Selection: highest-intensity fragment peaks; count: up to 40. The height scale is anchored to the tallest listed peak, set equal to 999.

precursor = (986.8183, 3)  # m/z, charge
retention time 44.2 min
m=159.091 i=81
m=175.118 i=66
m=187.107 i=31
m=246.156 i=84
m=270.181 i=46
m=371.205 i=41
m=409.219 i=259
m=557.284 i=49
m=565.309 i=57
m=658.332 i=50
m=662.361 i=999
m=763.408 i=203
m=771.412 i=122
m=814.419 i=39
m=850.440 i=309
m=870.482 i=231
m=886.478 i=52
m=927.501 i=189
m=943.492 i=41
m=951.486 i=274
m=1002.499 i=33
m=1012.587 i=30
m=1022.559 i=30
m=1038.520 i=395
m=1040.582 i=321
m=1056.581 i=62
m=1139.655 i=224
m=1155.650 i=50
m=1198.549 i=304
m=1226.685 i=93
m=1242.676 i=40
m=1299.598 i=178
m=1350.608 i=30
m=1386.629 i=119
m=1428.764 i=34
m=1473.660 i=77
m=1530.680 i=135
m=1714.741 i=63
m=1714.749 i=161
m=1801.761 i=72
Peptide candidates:
#1 KNGAWTLVGIVSW(ox)GSSTC(cam)STSTPGVYAR 70%
Observed mass: 2957.433 Da
Marked peaks:
m=159.091 i=81 (W immonium)
m=175.118 i=66 (y1+)
m=187.107 i=31 (internal-VS)
m=246.156 i=84 (y2+)
m=270.181 i=46 (internal-LVG)
m=371.205 i=41 (b4+)
m=409.219 i=259 (y3+)
m=557.284 i=49 (b5+)
m=565.309 i=57 (y5+)
m=658.332 i=50 (b6+)
m=662.361 i=999 (y6+)
m=763.408 i=203 (y7+)
m=771.412 i=122 (b7+)
m=814.419 i=39 (n/a)
m=850.440 i=309 (y8+)
m=870.482 i=231 (b8+)
m=886.478 i=52 (n/a)
m=927.501 i=189 (b9+)
m=943.492 i=41 (n/a)
m=951.486 i=274 (y9+)
m=1002.499 i=33 (n/a)
m=1012.587 i=30 (a10+)
m=1022.559 i=30 (n/a)
m=1038.520 i=395 (y10+)
m=1040.582 i=321 (b10+)
m=1056.581 i=62 (n/a)
m=1139.655 i=224 (b11+)
m=1155.650 i=50 (n/a)
m=1198.549 i=304 (y11+)
m=1226.685 i=93 (b12+)
m=1242.676 i=40 (n/a)
m=1299.598 i=178 (y12+)
m=1350.608 i=30 (n/a)
m=1386.629 i=119 (y13+)
m=1428.764 i=34 (b13+)
m=1473.660 i=77 (y14+)
m=1530.680 i=135 (y15+)
m=1714.741 i=63 (n/a)
m=1714.749 i=161 (y16-H2O+)
m=1801.761 i=72 (n/a)

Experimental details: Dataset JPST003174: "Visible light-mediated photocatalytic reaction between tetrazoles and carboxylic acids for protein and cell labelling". Digestion of the proteins employed trypsin. Peptide fragmentation: HCD.